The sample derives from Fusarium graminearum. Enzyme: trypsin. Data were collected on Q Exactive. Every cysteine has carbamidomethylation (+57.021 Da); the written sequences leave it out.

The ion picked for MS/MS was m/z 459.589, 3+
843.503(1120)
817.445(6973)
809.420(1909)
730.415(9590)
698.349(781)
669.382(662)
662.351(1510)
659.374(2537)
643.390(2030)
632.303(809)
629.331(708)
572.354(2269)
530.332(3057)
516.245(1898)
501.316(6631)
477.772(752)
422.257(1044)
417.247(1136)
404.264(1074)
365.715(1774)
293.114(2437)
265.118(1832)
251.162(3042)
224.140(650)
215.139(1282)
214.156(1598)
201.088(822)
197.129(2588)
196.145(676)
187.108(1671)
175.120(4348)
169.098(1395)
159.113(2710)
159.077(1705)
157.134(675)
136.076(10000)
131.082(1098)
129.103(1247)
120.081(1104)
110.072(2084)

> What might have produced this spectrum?
QLYEISAAPTKR [99%]

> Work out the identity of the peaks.
175.120 y(1) +R, 404.264 y(3) +TK, 501.316 y(4) +P, 251.162 y(4)++, 572.354 y(5) +A, 643.390 y(6) +A, 365.715 y(7)++ +S, 843.503 y(8) +I, 422.257 y(8)++, 477.772 y(9)-H2O++, 224.140 b(2)-H2O, 516.245 b(4)-H2O, 629.331 b(5)-H2O, 214.156 a(2), 131.082 int SA-CO, 159.077 int SA, 169.098 int AP, 265.118 int YE-CO, 293.114 int YE, 136.076 Y immonium
Probable co-eluting peptide: VSAELIER, charge 2, m/z 458.76; its peaks: 187.108 b(2), 417.247 y(3), 530.332 y(4), 659.374 y(5), 730.415 y(6), 817.445 y(7)